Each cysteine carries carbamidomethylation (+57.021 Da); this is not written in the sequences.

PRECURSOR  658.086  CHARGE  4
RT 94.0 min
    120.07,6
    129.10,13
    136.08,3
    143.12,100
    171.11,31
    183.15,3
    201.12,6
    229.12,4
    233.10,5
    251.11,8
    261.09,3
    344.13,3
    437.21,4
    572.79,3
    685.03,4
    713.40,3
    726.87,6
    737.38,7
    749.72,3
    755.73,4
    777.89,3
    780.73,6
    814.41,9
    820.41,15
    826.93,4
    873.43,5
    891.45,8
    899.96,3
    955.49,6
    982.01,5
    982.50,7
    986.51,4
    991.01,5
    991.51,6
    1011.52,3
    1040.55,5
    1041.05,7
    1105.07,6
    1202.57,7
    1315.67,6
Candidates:
- AVGSSSRAQQALSELHTVEKAVEMT (prob. 0.90)
Molecular formula: C109H185N33O40S; Intensity explained: 57%; Backbone bonds with an ion: 5 of 24; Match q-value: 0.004; Cleavage: one end was not made by the enzyme; Residues whose order the peaks leave open: A1-V2, G3-L15, H16-K20, A21-E23
Peak annotations: [(120.07, "y(1)"), (143.12, "a(2)"), (171.11, "b(2)"), (201.12, "LS internal"), (229.12, "VE internal"), (233.10, "y(2)-H2O"), (251.11, "y(2)"), (261.09, "EM internal"), (572.79, "y(10)^2"), (820.41, "y(23)^3"), (1040.55, "b(20)^2"), (1041.05, "b(20)^2 isotope")]

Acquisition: Cleavage enzyme: Asp-N. Instrument used: Orbitrap Exploris 480. Fragmentation used: HCD.